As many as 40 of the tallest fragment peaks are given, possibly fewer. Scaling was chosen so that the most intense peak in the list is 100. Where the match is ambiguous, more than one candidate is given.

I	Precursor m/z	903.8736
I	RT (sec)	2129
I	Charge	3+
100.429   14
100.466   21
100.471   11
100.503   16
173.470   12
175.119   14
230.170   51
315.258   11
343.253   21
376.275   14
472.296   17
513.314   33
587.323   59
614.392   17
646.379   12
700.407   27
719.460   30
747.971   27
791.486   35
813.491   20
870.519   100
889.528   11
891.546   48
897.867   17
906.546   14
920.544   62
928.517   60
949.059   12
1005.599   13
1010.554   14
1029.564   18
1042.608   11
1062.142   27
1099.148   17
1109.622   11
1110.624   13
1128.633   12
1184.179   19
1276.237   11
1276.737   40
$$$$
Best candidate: [+229.1629]-IEDLLDTVSGPIK[+229.1629]PFLPAIGR
Confidence: 90%
Mods: a TMT 6/10/11-plex tag on the N-terminus and a TMT 6/10/11-plex tag on K13 | Chemical formula: C120[13C]8H211N27[15N]2O34 | Error: +4.0 ppm | Share of listed intensity explained: 80% | Source protein: Uncharacterized protein (CTHT_0057550, G0SCK4) | Residues: 40-60 | Taxon: Chaetomium thermophilum | Neutral mass: 2708.599 Da | Residues whose order the peaks leave open: P11-I12, P14-F15, P17-G20
Annotation: 175.119 y1 +R, 513.314 y5, 870.519 y8 +PFL, 614.392 y9²⁺ +K[+229.1629], 719.460 y11²⁺ +PI, 747.971 y12²⁺ +G, 791.486 y13²⁺ +S, 891.546 y15²⁺ +TV, 949.059 y16²⁺ +D, 1005.599 y17²⁺ +L, 1062.142 y18²⁺ +L, 1184.179 y20²⁺ +ED, 343.253 b1 +[+229.1629]-I, 472.296 b2 +E, 587.323 b3 +D, 700.407 b4 +L, 813.491 b5 +L, 928.517 b6 +D, 1029.564 b7 +T, 1128.633 b8 +V, 920.544 b13²⁺, 1042.608 b15²⁺ +PF, 1099.148 b16²⁺ +L, 1110.624 b8-H2O, 315.258 a1, 897.867 parent-H2O³⁺, 230.170 tag ion

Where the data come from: Taxon: Thermochaetoides thermophila. Protease for the digest: trypsin. Tandem mass spectra were obtained on Q Exactive Plus by means of HCD fragmentation.